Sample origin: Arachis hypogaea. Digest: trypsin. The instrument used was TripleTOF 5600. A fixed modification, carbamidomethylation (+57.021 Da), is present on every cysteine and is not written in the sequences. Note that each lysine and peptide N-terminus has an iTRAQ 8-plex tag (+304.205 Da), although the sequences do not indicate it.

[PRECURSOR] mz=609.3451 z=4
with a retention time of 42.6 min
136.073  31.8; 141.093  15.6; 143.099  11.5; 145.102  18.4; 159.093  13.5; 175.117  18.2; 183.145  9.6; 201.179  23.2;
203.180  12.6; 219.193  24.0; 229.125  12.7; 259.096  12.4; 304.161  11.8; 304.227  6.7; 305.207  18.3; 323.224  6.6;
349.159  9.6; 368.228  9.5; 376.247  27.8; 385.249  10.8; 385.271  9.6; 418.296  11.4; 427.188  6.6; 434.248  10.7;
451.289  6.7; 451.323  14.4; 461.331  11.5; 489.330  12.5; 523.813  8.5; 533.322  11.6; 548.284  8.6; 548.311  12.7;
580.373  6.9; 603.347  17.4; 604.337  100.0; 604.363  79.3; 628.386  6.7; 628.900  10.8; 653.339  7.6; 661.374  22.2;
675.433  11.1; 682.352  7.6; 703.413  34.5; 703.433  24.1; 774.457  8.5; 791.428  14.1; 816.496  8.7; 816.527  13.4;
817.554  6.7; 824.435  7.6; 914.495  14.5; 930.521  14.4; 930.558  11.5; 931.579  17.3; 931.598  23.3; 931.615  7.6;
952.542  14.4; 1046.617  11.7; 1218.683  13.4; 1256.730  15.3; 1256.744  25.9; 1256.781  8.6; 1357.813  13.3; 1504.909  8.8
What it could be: {"ALDVLNFTPLN[Deamidated]NKPIR": "65%", "AIDVLNFTPLN[Deamidated]NKPIR": "30%"}
Mass alone cannot separate the I and L versions.
Observed mass: 2433.351 Da
Fragment ions for the first candidate:
175.117  y1
368.228  y3-NH3
376.247  b1
385.249  y3
461.331  a2
489.330  b2
523.813  y6²⁺
580.373  y7²⁺
604.363  b3
628.900  y8²⁺
675.433  a4
703.433  b4
816.527  b5
817.554  y4
930.558  b6
931.598  y5
1046.617  y6
1256.781  y8
1357.813  y9
1504.909  y10